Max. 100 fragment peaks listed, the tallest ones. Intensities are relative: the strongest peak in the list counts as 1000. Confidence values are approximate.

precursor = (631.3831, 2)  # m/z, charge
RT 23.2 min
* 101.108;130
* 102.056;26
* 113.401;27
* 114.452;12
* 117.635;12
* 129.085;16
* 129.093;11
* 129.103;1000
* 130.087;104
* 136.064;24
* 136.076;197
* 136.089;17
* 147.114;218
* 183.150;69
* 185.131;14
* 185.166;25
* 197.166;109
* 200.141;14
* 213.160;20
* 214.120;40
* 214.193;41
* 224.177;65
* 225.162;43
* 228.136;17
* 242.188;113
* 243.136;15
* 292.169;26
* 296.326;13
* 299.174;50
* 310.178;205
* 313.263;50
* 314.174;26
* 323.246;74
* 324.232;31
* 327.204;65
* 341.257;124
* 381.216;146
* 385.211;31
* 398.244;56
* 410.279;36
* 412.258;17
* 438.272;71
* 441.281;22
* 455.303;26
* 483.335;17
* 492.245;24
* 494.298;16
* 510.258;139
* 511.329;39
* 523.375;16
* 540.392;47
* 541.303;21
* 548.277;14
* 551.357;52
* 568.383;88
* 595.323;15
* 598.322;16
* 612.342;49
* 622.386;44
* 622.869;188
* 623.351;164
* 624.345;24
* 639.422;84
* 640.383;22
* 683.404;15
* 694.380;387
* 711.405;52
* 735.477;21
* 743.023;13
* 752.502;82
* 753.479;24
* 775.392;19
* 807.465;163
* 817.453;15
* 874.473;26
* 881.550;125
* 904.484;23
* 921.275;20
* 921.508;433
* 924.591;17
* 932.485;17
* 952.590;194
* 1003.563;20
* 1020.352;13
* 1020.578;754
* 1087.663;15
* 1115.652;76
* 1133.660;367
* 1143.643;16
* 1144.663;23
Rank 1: KLVNIAIEAYK - high
Modifications: none
Chemical formula: C59H100N14O16
Precursor mass error: +5.9 ppm
Share of listed intensity explained: 86%
Protein: Carbon monoxide dehydrogenase (DEACI_1305, A0A8S0WZ83)
Taxon: Acididesulfobacillus acetoxydans
Ion assignments:
a1 101.108
imm(E) 102.056
y1-H2O 129.103
y1-NH3 130.087
imm(Y) 136.076
y1 147.114
int(IA) 185.131
int(LV-CO) 185.166
int(NI-CO) 200.141
int(LV) 213.160
int(VN) 214.120
a2 214.193
b2-H2O 224.177
b2-NH3 225.162
int(NI) 228.136
b2 242.188
int(IE) 243.136
y2-H2O 292.169
int(NIA) 299.174
y2 310.178
a3 313.263
int(AIE) 314.174
b3-H2O 323.246
b3-NH3 324.232
int(LVN) 327.204
b3 341.257
y3 381.216
int(AIEA) 385.211
int(VNIA) 398.244
int(NIAI) 412.258
b4-NH3 438.272
b8(2+) 441.281
b4 455.303
y4-H2O 492.245
y4 510.258
a5 540.392
b5-NH3 551.357
b5 568.383
precursor-NH3(2+) 622.869
b6 639.422
y6 694.380
b7-NH3 735.477
b7 752.502
y7 807.465
b8 881.550
y8-NH3 904.484
y8 921.508
a9 924.591
b9 952.590
y9 1020.578
a10 1087.663
b10 1115.652
y10 1133.660

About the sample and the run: Species sampled: Acididesulfobacillus acetoxydans. Conditions of this sample: strain: DSM 29876; material: cells; medium: anoxic basal medium with glycerol and yeast extract; time: mid-exponential phase; treatment: nitrate as electron acceptor (20 mM nitrate). The sample was digested using trypsin. Fragmentation by HCD; spectra measured on Orbitrap Exploris 480.